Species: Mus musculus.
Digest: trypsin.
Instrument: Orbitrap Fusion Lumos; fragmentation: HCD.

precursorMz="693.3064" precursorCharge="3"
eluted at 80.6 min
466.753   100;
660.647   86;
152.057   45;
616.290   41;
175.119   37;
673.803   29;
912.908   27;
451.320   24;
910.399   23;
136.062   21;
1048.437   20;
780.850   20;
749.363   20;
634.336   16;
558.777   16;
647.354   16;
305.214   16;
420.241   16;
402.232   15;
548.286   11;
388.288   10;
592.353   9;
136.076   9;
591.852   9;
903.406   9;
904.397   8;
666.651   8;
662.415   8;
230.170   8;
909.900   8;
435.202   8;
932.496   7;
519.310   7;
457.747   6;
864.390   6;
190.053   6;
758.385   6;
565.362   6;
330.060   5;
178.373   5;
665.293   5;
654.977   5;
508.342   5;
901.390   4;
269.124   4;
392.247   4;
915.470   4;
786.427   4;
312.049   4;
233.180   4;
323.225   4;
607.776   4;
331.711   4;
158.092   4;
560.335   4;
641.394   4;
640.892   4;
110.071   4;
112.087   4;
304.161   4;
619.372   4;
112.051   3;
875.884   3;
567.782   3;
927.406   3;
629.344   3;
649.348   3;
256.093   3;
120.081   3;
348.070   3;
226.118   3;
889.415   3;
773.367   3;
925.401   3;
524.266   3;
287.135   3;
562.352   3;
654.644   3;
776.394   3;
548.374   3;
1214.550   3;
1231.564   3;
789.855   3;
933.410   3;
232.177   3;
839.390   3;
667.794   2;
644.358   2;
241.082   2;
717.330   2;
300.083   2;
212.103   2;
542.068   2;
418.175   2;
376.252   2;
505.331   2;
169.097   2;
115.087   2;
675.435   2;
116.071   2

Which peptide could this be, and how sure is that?
[TMTpro]-DVDDDS[Phospho]DERVLMER (confident)

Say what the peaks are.
175.119  y1
304.161  y2
435.202  y3
548.286  y4
647.354  y5
402.232  y6 2+
932.496  y7
466.753  y7 2+
524.266  y8 2+
420.241  b1
519.310  b2
634.336  b3
749.363  b4
864.390  b5
158.092  y1-NH3
287.135  y2-NH3
418.175  y3-NH3
629.344  y5-H2O
786.427  y6-NH3
915.470  y7-NH3
457.747  y7-H2O 2+
558.777  y9-H3PO4 2+
1231.564  y10-H3PO4
616.290  y10-H3PO4 2+
673.803  y11-H3PO4 2+
780.850  y13-H3PO4 2+
933.410  b6-H3PO4
1048.437  b7-H3PO4
773.367  b11-H3PO4 2+
903.406  b13-H3PO4 2+
392.247  a1
660.647  precursor-H3PO4 3+
112.087  imm R-NH3
305.214  tag ion

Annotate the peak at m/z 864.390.
m/z 864.390, ion b5, the first 5 residues (DVDDD), charge 1+.

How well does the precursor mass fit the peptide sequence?
Calculated m/z 693.3071 implies an error of -1.1 ppm.

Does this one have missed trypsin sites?
Missed after R9; count 1.